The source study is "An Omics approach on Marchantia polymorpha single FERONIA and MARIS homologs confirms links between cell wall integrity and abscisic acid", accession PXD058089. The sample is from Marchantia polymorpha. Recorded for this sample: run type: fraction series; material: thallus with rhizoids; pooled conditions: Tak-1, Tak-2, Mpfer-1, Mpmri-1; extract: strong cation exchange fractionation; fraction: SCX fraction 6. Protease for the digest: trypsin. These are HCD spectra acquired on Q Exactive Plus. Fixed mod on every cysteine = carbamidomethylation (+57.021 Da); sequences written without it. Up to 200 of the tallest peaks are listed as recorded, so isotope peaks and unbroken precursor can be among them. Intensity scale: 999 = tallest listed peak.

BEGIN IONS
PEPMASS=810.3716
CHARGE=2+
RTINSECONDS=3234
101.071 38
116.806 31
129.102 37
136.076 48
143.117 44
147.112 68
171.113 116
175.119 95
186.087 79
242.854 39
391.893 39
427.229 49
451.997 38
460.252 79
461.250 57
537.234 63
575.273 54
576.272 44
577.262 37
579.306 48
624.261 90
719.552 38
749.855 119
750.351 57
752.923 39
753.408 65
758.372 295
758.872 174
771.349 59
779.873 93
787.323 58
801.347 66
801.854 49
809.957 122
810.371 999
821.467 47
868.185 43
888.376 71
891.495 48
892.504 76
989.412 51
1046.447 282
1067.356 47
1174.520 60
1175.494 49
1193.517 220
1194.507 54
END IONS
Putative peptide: LGAGQFGTTYSCTEK
Match confidence: 99%
Mass error: -0.7 ppm
Cleavages seen: 9 of 14
Peak assignments:
101.071  Imm-Q
129.102  y1-H2O+
136.076  Imm-Y
143.117  a2+
147.112  y1+
171.113  b2+
186.087  int(GQ)
427.229  b5+
537.234  y4+
624.261  y5+
787.323  y6+
810.371  parent++
888.376  y7+
989.412  y8+
1046.447  y9+
1175.494  y10-H2O+
1193.517  y10+